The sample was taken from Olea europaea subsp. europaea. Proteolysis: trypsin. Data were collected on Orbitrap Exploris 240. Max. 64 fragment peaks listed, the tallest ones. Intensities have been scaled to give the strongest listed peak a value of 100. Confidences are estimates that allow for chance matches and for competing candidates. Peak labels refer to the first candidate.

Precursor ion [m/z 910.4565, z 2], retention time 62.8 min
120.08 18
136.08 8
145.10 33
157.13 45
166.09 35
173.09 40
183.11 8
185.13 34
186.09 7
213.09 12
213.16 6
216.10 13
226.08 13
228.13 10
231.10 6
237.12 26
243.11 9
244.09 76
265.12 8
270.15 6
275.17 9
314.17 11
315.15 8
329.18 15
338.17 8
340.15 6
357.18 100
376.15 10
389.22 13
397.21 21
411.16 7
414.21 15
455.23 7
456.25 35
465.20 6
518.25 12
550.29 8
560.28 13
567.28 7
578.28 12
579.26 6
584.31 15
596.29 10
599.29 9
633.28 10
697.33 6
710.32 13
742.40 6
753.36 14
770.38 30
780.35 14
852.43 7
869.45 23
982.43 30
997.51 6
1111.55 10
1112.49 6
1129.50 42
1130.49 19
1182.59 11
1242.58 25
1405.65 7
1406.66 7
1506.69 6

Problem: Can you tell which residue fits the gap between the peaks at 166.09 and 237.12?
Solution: The separation is 71.03, consistent with alanine (A) at residue mass 71.04.

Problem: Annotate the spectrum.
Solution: 120.08 (Imm-F) | 145.10 (internal-TA-CO) | 166.09 (y(1)) | 173.09 (internal-TA) | 186.09 (internal-NA) | 213.16 (internal-LV) | 216.10 (a(2)) | 226.08 (b(2)-H2O) | 228.13 (internal-VQ) | 237.12 (y(2)) | 243.11 (internal-QN) | 244.09 (b(2)) | 315.15 (internal-QW) | 329.18 (a(3)) | 338.17 (y(3)) | 340.15 (b(3)-NH3) | 357.18 (b(3)) | 414.21 (internal-VQW) | 456.25 (b(4)) | 567.28 (b(5)-NH3) | 584.31 (b(5)) | 753.36 (b(6)-NH3) | 770.38 (b(6)) | 852.43 (b(7)-NH3) | 869.45 (b(7)) | 997.51 (b(8)) | 1111.55 (b(9)) | 1182.59 (b(10))

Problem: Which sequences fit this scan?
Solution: NELVQWVQNAGGSVTAF
Probability correct: 99%
Competing matches: n/a

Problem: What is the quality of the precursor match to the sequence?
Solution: The error is +4.6 ppm relative to the theoretical m/z of 910.4523.

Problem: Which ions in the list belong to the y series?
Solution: y1, y2 and y3.

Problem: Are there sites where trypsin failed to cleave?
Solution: Zero missed sites.